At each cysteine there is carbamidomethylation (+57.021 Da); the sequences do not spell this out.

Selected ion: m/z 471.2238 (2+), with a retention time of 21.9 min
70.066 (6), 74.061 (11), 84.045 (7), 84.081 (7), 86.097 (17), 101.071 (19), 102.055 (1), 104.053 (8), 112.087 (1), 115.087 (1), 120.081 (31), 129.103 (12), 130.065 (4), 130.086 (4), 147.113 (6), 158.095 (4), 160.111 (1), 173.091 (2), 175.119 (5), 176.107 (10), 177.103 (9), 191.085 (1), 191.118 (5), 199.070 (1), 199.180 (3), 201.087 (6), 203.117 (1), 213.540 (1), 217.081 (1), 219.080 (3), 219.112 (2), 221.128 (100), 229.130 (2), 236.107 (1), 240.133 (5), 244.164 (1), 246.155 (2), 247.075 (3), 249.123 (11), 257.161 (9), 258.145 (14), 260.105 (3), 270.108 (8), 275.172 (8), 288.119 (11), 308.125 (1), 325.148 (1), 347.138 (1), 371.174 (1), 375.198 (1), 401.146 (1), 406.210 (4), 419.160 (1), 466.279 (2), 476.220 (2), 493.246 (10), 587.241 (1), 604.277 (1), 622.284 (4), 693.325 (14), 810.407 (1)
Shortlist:
1. TFAESMQK (prob. 99%)
Calculated mass: 940.4324 Da
Precursor error: +0.7 ppm
Bonds covered: 6 of 7
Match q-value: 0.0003
From protein: Carbamoyl phosphate synthase large chain (carB, A0A1I7NWK3)
Protein positions: 390-397
Measured neutral mass: 940.433 Da
Order not fixed by the main ion series: T1-F2
Assignments: y1 (147.113), y2 (275.172), y3 (406.210), y4 (493.246), y5 (622.284), y6 (693.325), b2 (249.123), y1-H2O (129.103), y1-NH3 (130.086), y2-H2O (257.161), y2-NH3 (258.145), y4-NH3 (476.220), y5-H2O (604.277), a1 (74.061), a2 (221.128), internal AE-CO (173.091), internal SM-CO (191.085), internal FA-CO (191.118), internal ES-H2O (199.070), internal AE (201.087), internal ES (217.081), internal SM (219.080), internal FA (219.112), internal MQ (260.105), internal AES-H2O (270.108), internal AES (288.119), internal SMQ (347.138), internal AESM (419.160), Imm-E-H2O (84.045), Imm-K-NH3 (84.081), Imm-Q (101.071), Imm-E (102.055), Imm-M (104.053), Imm-F (120.081)

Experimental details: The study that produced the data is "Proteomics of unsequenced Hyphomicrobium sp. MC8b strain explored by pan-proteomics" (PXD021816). Derived from Hyphomicrobium sp. MC8b. Sample conditions: strain: MC8b; material: cells; medium: mineral minimal medium; time: exponential phase; genome: PRJEB40967. Digested with trypsin. Data were collected on Q Exactive HF.